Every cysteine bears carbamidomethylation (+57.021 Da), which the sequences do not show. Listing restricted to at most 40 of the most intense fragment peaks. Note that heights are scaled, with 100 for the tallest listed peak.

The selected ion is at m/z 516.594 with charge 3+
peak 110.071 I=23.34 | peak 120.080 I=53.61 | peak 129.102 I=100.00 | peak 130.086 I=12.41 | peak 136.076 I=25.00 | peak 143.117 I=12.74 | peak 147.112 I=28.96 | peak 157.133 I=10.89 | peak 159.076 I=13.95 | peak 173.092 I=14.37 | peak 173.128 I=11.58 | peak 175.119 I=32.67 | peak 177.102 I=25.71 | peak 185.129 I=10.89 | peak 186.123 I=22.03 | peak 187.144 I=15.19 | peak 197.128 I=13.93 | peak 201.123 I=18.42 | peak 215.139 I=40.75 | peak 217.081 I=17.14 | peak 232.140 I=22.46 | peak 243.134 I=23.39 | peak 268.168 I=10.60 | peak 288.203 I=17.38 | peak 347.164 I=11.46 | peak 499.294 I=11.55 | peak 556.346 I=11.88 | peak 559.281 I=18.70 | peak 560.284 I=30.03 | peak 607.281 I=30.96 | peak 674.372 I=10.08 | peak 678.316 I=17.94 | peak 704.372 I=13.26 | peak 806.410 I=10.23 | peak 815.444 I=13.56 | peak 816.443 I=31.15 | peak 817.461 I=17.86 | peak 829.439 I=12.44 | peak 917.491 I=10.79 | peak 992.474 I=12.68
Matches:
  IEEALGEKAPYN[+0.9840]GR: 0.99
Formula: C67H106N18O24
Matched intensity: 27%
Bonds covered: 8 of 13
Order not fixed by the main ion series: I1-E2, E3-L5, G6-E7, P10-Y11
Fragment annotation: y1 175.119 | y2 232.140 | y3 347.164 | y5 607.281 | y6 678.316 | y7 806.410 | y9 992.474 | b2 243.134 | a2 215.139 | immonium Y 136.076

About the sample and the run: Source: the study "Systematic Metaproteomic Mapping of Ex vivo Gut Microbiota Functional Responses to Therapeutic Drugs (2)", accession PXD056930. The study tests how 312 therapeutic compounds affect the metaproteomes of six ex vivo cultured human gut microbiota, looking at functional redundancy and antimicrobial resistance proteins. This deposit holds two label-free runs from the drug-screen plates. Proteolysis was carried out with trypsin. Instrument: Orbitrap Exploris 480 (fragmentation by HCD).